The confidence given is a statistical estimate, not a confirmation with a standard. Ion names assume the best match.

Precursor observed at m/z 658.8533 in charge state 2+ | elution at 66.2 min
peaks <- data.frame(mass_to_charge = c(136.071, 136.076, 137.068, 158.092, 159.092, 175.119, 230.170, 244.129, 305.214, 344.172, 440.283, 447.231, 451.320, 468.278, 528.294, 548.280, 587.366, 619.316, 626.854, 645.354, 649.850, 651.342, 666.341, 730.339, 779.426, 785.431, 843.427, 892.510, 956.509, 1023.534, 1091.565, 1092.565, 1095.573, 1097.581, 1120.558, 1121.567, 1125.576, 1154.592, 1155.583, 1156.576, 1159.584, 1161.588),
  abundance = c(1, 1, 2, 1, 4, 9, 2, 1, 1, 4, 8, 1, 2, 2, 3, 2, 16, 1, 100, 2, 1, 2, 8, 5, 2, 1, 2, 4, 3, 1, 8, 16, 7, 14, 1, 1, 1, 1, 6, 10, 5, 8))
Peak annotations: y1 +R at 175.119, y4 +LLW at 587.366, b1 +(tmtpro)-Y at 468.278, b3 +M(ox)D at 730.339, b4 +L at 843.427, b5 +L at 956.509, y1-NH3 at 158.092, y2-NH3 at 344.172, y6-CH4SO at 785.431, b3-CH4SO at 666.341, b4-CH4SO at 779.426, b5-CH4SO at 892.510, a1 at 440.283, parent-CH4SO 2+ at 626.854, parent-H2O 2+ at 649.850, imm(Y) at 136.076, imm(W) at 159.092, tag ion at 305.214
Peptide call: (tmtpro)-YM(ox)DLLWR
Confidence: confident, 99%
Alternative assignments: none found
PTMs: a TMTpro tag on the N-terminus and oxidation on M2 | Error: +0.1 ppm | Intensity explained: 63% | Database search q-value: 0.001 | Neutral mass: 1315.692 Da | Order not shown by the fragments: M2-D3

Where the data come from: The sample was sourced from Mus musculus. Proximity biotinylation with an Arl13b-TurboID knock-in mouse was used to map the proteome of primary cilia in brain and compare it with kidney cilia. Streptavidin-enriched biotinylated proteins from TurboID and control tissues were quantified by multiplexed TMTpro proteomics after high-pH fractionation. Sample conditions: extract: streptavidin-enriched biotinylated proteins; fraction: fraction 8. Proteins were cut into peptides with trypsin. The fragments were produced by HCD.